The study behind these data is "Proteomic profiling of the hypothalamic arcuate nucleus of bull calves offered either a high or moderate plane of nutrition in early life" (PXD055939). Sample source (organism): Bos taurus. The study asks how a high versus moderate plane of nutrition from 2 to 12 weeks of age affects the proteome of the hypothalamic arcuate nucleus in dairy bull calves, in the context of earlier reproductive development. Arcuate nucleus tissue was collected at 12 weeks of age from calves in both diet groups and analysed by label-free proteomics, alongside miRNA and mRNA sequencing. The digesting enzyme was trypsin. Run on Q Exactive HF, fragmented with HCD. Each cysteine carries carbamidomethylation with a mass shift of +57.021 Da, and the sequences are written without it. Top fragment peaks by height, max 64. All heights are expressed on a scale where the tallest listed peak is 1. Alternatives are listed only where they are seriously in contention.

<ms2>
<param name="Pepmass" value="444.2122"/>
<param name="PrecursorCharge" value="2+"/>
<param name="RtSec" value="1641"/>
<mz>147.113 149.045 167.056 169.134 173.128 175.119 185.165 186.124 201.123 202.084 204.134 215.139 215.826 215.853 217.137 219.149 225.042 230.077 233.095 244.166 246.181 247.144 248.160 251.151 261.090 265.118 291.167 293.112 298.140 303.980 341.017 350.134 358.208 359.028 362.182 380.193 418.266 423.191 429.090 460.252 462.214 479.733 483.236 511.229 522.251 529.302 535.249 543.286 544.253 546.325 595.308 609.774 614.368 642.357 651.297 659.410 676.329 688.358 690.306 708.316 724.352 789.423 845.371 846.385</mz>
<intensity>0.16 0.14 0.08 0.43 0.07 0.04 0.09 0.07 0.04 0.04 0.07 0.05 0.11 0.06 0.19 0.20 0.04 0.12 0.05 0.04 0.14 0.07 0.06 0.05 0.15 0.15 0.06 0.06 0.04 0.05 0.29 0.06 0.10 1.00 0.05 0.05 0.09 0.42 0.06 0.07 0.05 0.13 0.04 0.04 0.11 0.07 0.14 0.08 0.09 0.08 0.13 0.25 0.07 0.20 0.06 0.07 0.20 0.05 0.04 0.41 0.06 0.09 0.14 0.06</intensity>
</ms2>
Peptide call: YEAYDVK
Confidence in the match: likely, 65%
Matched peaks: y1 147.113, a2 265.118, y2 246.181, y5 595.308, y6 724.352, b2 293.112